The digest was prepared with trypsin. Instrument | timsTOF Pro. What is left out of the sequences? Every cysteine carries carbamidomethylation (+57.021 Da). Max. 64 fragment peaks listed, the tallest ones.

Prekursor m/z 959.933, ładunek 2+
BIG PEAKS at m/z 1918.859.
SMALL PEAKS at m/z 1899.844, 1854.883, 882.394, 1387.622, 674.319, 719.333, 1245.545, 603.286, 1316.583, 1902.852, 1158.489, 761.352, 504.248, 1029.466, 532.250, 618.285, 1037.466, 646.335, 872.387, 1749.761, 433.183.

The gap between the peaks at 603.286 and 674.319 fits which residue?
The gap equals 71.033 and corresponds to alanine (A), which has a residue mass of 71.037.

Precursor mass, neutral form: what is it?
It comes to 1917.851 Da, via (m/z − 1.00728) × 2.

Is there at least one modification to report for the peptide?
Yes: oxidation on M3.

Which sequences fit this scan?
LGM[Oxidation]DVAASEFYTGAEDAR
ID confidence: confident

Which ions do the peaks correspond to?
1918.859 [precursor], 882.394 [y8], 1387.622 [y13], 674.319 [b7], 719.333 [y7], 1245.545 [y11], 603.286 [b6], 1316.583 [y12], 761.352 [b8], 504.248 [a5], 1029.466 [y9], 532.250 [b5], 618.285 [y6], 1037.466 [b10], 872.387 [b9-H2O], 433.183 [b4]

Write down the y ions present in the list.
y6, y7, y8, y9, y11, y12 and y13.